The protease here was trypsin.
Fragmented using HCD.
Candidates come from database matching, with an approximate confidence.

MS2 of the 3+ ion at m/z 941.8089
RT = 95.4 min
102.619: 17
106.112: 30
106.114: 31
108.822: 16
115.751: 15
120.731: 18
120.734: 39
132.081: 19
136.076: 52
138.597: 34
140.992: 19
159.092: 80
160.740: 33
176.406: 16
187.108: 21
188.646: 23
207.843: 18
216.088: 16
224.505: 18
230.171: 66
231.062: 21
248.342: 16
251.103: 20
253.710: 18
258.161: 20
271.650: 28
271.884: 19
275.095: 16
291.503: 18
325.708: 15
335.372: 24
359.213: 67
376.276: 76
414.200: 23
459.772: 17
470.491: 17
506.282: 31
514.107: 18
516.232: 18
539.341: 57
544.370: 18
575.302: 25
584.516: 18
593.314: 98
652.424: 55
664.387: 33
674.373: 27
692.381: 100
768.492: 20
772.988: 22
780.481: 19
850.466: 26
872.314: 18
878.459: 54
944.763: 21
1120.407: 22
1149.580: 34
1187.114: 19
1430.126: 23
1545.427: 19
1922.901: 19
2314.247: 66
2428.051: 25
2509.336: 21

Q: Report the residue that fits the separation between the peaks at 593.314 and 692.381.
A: The residue matching the gap of 99.067 is valine (V), residue mass 99.068.

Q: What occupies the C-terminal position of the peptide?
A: Lysine, symbol K.

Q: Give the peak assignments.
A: {"136.076": "imm Y", "159.092": "imm W", "187.108": "internal SV", "230.171": "whole tag", "231.062": "internal DD", "359.213": "b1", "376.276": "y1", "506.282": "b2", "539.341": "y2", "575.302": "b3-H2O", "593.314": "b3", "652.424": "y3", "664.387": "a4", "674.373": "b4-H2O", "692.381": "b4", "780.481": "y4", "850.466": "a5", "878.459": "b5", "1149.580": "b8"}

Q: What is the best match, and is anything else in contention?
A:
1. (+229.16)-EFSVWVGDLSSDVDDYQLYK(+229.16): 99%

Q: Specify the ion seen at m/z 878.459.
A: It is b5 at m/z 878.459: the first 5 residues (EFSVW), charge 1+.

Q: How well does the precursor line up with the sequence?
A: With a calculated m/z of 941.8092, the error comes to -0.3 ppm.

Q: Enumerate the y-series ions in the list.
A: y1, y2, y3 and y4.

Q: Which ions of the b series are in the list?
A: b1, b2, b3, b4, b5 and b8.